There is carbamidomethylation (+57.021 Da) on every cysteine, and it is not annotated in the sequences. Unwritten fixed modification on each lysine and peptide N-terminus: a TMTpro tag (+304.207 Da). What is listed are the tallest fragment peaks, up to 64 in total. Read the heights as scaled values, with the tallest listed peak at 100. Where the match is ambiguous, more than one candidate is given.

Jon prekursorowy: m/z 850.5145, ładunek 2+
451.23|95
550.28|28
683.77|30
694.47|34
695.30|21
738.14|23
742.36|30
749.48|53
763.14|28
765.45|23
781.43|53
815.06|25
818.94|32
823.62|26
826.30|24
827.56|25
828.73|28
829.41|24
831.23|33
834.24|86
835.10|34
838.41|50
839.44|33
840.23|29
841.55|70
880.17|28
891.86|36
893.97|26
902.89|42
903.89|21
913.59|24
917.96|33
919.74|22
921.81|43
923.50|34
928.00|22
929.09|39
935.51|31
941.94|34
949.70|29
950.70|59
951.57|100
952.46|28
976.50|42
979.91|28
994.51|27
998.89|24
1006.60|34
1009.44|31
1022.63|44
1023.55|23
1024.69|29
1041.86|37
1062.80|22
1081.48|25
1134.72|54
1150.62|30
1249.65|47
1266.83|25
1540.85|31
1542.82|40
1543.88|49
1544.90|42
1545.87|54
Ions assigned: y1 +K = 451.23; y2 +V = 550.28; y4 +AQ = 749.48; y6 +AV = 919.74; y7 +S = 1006.60; y9 +FI = 1266.83; b3 +EFI = 694.47; b4 +S = 781.43; b6 +AV = 951.57; b7 +A = 1022.63; b8 +Q = 1150.62; b9 +V = 1249.65; parent-H2O++ = 841.55; b6 iso1 = 952.46; b7 iso1 = 1023.55
First choice: EFISAVAQVK
Reliability: secure
Could also be: -
Modified residues: only the fixed ones
Chemical formula: C66[13C]14H132N14[15N]4O21
Precursor error: -1.2 ppm
Share of listed intensity explained: 29%
Cleavages seen: 7 of 9
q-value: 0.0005
Protein: Protein furry homolog-like (FRYL, O94915)
Location: 2916-2925
Neutral mass: 1699.014 Da
Order not shown by the fragments: F2-I3, A5-V6

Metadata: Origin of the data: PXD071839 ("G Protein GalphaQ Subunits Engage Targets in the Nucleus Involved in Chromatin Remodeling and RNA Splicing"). In terms of species, the sample is from Homo sapiens. Conditions of this sample: strain: HEK293A; material: cells; extract: streptavidin pulldown of biotinylated proteins; multiplexed conditions: Galphaq(Q209L)-TurboID, Galphaq(wild type)-TurboID, TurboID-CaaX control. Proteolytic enzyme: trypsin. Which instrument and fragmentation? Orbitrap Fusion and CID. Low-resolution MS/MS; allow 0.5 m/z on fragment masses.